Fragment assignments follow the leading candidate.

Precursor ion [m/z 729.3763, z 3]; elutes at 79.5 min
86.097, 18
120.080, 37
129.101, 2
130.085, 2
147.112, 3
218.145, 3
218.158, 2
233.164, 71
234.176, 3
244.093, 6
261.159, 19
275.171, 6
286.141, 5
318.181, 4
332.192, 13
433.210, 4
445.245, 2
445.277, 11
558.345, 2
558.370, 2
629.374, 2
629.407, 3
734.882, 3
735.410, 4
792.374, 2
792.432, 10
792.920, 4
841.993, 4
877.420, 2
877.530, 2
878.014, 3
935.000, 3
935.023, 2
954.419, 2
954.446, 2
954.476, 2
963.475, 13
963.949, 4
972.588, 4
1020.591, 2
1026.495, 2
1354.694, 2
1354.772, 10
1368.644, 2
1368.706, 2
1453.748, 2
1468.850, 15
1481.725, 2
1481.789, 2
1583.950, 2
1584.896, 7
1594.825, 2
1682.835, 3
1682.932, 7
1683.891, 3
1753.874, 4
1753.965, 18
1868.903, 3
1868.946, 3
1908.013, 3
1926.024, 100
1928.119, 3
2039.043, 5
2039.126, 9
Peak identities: L/I immonium = 86.097, F immonium = 120.080, y1-H2O = 129.101, y1-NH3 = 130.085, y1 = 147.112, y2 = 218.145, a2 = 233.164, int GDA = 244.093, b2 = 261.159, y3 = 275.171, int LGD = 286.141, b3 = 318.181, y4 = 332.192, b4 = 433.210, y5 = 445.277, y6 = 558.370, y12^2 = 629.374, y7 = 629.407, y15^2 = 792.432, y15^2+i = 792.920, y16^2 = 841.993, y18^2 = 935.000, y19-H2O^2 = 954.476, y19^2 = 963.475, y10 = 972.588, y13 = 1354.772, y14 = 1468.850, y16 = 1682.932, y17 = 1753.965, y18 = 1868.946, y19-H2O = 1908.013, y19 = 1926.024, y20 = 2039.126
Call: FLGDAVDNPERPFVAILGGAK
Match probability: 0.99
Modified residues: none
Formula: C100H156N26O29
Mass error: -21.1 ppm
Bond coverage: 17 of 20
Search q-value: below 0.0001
Source protein: Phosphoglycerate kinase (pgk, B2G616)
Location: 188-208
Precursor neutral mass: 2185.107 Da
Residues the ladder does not order: E10-R11, P12-V14

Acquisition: Experimental condition: organism: Lactobacillus reuteri; strain: ATCC 23272; material: cell pellet; time: 60 h growth; medium: MRS broth, anaerobic. The proteins were cleaved with trypsin. Source instrument: TripleTOF 5600.